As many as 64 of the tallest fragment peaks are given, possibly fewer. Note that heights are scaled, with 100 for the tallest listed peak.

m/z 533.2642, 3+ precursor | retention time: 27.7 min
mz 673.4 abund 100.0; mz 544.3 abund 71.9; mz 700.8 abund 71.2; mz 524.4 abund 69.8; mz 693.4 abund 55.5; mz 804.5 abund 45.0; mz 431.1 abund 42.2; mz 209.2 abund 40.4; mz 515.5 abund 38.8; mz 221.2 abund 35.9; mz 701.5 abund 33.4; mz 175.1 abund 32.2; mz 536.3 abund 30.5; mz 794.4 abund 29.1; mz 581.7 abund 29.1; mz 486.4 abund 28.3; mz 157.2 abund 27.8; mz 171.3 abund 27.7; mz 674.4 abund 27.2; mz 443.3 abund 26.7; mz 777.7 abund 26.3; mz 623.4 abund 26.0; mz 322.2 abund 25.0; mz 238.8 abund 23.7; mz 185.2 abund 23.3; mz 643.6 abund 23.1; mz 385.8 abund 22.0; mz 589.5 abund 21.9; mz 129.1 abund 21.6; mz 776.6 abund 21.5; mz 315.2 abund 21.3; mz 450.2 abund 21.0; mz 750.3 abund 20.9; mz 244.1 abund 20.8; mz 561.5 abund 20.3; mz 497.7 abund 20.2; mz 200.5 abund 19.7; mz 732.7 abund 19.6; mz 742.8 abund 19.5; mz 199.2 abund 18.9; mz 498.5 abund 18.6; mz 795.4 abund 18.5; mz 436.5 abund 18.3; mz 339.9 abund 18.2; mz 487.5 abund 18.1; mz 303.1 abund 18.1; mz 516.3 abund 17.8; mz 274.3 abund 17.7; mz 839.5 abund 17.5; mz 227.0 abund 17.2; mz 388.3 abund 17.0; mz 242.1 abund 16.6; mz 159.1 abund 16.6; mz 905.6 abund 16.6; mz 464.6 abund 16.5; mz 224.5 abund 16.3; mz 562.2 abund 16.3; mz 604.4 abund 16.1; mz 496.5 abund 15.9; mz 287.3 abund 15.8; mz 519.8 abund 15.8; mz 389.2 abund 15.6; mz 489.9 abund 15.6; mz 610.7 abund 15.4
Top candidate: AHLQDQTMEIQQR 0.99
Modified residues: none
Elemental formula: C65H108N22O23S
Calculated mass: 1596.7678 Da
Mass error: +1.8 ppm
Matched intensity: 33%
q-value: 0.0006
From protein: ABC transporter ATP-binding protein (ntrCD, A0A1S1P565)
Location: 174-186
Ions assigned:
mz 673.4 abund 100.0 y5; mz 544.3 abund 71.9 y4; mz 700.8 abund 71.2 n/a; mz 524.4 abund 69.8 n/a; mz 693.4 abund 55.5 b6; mz 804.5 abund 45.0 y6; mz 431.1 abund 42.2 y3; mz 209.2 abund 40.4 b2; mz 515.5 abund 38.8 n/a; mz 221.2 abund 35.9 n/a; mz 701.5 abund 33.4 n/a; mz 175.1 abund 32.2 y1; mz 536.3 abund 30.5 n/a; mz 794.4 abund 29.1 b7; mz 581.7 abund 29.1 n/a; mz 486.4 abund 28.3 n/a; mz 157.2 abund 27.8 y1-H2O; mz 171.3 abund 27.7 n/a; mz 674.4 abund 27.2 y5 isotope; mz 443.3 abund 26.7 n/a; mz 777.7 abund 26.3 n/a; mz 623.4 abund 26.0 n/a; mz 322.2 abund 25.0 b3; mz 238.8 abund 23.7 n/a; mz 185.2 abund 23.3 n/a; mz 643.6 abund 23.1 n/a; mz 385.8 abund 22.0 n/a; mz 589.5 abund 21.9 n/a; mz 129.1 abund 21.6 n/a; mz 776.6 abund 21.5 n/a; mz 315.2 abund 21.3 n/a; mz 450.2 abund 21.0 b4; mz 750.3 abund 20.9 n/a; mz 244.1 abund 20.8 n/a; mz 561.5 abund 20.3 n/a; mz 497.7 abund 20.2 n/a; mz 200.5 abund 19.7 n/a; mz 732.7 abund 19.6 n/a; mz 742.8 abund 19.5 n/a; mz 199.2 abund 18.9 n/a; mz 498.5 abund 18.6 n/a; mz 795.4 abund 18.5 b7 isotope; mz 436.5 abund 18.3 n/a; mz 339.9 abund 18.2 n/a; mz 487.5 abund 18.1 n/a; mz 303.1 abund 18.1 y2; mz 516.3 abund 17.8 n/a; mz 274.3 abund 17.7 n/a; mz 839.5 abund 17.5 n/a; mz 227.0 abund 17.2 n/a; mz 388.3 abund 17.0 n/a; mz 242.1 abund 16.6 n/a; mz 159.1 abund 16.6 n/a; mz 905.6 abund 16.6 y7; mz 464.6 abund 16.5 n/a; mz 224.5 abund 16.3 n/a; mz 562.2 abund 16.3 n/a; mz 604.4 abund 16.1 n/a; mz 496.5 abund 15.9 n/a; mz 287.3 abund 15.8 n/a; mz 519.8 abund 15.8 n/a; mz 389.2 abund 15.6 n/a; mz 489.9 abund 15.6 n/a; mz 610.7 abund 15.4 n/a

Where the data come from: Derived from Methylorubrum extorquens PA1. The sample: strain: PA1; material: bacterial cells; setting: in planta (Arabidopsis thaliana phyllosphere). The sample was digested using trypsin. The peptide ions were fragmented by HCD; the mass spectrometer was Orbitrap Fusion. Low-resolution MS/MS; allow 0.5 m/z on fragment masses.